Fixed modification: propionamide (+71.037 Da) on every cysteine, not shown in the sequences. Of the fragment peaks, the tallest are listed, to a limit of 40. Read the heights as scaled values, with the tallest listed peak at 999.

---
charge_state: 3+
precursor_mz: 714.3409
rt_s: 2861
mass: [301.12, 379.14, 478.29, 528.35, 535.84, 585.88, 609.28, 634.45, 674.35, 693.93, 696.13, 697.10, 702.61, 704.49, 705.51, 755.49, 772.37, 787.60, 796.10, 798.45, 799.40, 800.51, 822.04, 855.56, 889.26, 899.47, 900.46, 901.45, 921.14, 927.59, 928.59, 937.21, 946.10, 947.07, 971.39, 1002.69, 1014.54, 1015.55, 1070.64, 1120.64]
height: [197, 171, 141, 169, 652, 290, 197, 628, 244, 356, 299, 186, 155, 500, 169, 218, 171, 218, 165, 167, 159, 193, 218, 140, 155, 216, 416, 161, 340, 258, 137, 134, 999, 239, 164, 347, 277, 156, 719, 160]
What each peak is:
301.12 → y3
528.35 → y5 or y10^2+
585.88 → y11^2+
634.45 → y12-H2O^2+
693.93 → b12^2+
755.49 → y7
796.10 → y15^2+
798.45 → b14-H2O^2+
889.26 → y16^2+
921.14 → b16^2+
927.59 → y9
928.59 → y9 M+1
937.21 → y17-H2O^2+
946.10 → y17^2+
971.39 → b8
1002.69 → y18^2+
Proposed peptide: HLNWSMSDDKGN[Deamidated]NLLNPGK
Match probability: 95%
Modifications: deamidation on N12
Chemical formula: C91H141N27O31S
Theoretical neutral mass: 2140.0008 Da
Precursor mass error: +0.1 ppm
Bond coverage: 8 of 18
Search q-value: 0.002
Measured neutral mass: 2140.001 Da

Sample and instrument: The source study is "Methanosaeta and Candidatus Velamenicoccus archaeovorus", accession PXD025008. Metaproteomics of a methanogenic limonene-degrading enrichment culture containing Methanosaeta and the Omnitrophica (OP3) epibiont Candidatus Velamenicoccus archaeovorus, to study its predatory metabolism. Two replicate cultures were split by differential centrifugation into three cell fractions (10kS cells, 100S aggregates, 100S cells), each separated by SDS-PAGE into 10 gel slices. Sample conditions: run type: fraction series; organism: Methanosaeta and Candidatus Velamenicoccus archaeovorus (enrichment culture); material: cells; medium: methanogenic medium with limonene as carbon source; extract: 10 000 S pellet (10kS cells); fraction: gel slice 04. The peptides result from digestion with trypsin. Fragmentation was carried out by CID, with LTQ Orbitrap Velos as the instrument. The fragment scans are low resolution (about ±0.5 m/z).